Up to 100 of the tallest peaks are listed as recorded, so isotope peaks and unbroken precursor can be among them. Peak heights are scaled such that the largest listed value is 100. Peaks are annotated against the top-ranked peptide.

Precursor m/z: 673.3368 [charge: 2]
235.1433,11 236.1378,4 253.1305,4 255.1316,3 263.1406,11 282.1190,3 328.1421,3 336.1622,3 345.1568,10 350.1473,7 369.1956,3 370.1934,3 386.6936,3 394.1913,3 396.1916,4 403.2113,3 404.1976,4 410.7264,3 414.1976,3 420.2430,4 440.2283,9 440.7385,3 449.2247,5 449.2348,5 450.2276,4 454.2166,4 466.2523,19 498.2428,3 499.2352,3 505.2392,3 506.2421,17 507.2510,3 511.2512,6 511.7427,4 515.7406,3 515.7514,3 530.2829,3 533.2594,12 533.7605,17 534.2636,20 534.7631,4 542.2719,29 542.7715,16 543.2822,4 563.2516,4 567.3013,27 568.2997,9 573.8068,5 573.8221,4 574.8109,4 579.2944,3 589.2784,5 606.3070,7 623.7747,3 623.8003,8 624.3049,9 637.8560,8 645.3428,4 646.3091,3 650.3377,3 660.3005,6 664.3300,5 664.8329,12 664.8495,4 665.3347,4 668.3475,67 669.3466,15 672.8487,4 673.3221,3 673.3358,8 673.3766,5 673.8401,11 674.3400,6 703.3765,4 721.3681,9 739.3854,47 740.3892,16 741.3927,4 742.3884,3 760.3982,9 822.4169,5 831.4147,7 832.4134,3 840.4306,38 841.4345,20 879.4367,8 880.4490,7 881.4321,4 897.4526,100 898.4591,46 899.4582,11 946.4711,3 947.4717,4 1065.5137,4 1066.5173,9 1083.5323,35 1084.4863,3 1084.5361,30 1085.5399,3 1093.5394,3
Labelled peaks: {"253.1305": "y2 +PH", "466.2523": "y4 +GR", "567.3013": "y5 +T", "668.3475": "y6 +T", "739.3854": "y7 +A", "370.1934": "y7²⁺", "840.4306": "y8 +T", "897.4526": "y9 +G", "449.2348": "y9²⁺", "1083.5323": "y10 +W", "542.2719": "y10²⁺", "623.8003": "y11²⁺ +Y", "263.1406": "b2 +VY", "449.2247": "b3 +W", "506.2421": "b4 +G", "1093.5394": "b10", "650.3377": "y6-H2O", "721.3681": "y7-H2O", "822.4169": "y8-H2O", "879.4367": "y9-H2O", "440.2283": "y9-H2O²⁺", "1065.5137": "y10-H2O", "1066.5173": "y10-NH3", "533.2594": "y10-H2O²⁺", "533.7605": "y10-NH3²⁺", "589.2784": "b5-H2O", "235.1433": "a2", "664.3300": "precursor-H2O²⁺", "664.8329": "precursor-NH3²⁺", "673.3358": "precursor²⁺", "345.1568": "WGT internal", "350.1473": "YW internal", "534.2636": "y10-NH3²⁺ M+1", "534.7631": "y10-NH3²⁺ M+2", "542.7715": "y10²⁺ M+1", "568.2997": "y5 M+1", "624.3049": "y11²⁺ M+1", "665.3347": "precursor-NH3²⁺ M+1", "669.3466": "y6 M+1", "673.8401": "precursor²⁺ M+1", "674.3400": "precursor²⁺ M+2", "740.3892": "y7 M+1", "741.3927": "y7 M+2", "841.4345": "y8 M+1", "898.4591": "y9 M+1", "899.4582": "y9 M+2", "1084.5361": "y10 M+1", "1085.5399": "y10 M+2"}
Best hit: VYWGTATTGRPH [99%]
Modified residues: none; Chemical formula: C61H88N18O17; Calculated monoisotopic mass: 1344.6575 Da; Precursor error: +1.2 ppm; Share of listed intensity explained: 79%; Backbone bonds with an ion: 9 of 11

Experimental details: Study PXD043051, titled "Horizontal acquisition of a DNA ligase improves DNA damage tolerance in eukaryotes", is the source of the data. Source species: Adineta vaga. Conditions of this sample: material: whole animal soluble protein extract. Proteolysis was carried out with trypsin. Acquisition instrument: timsTOF Pro.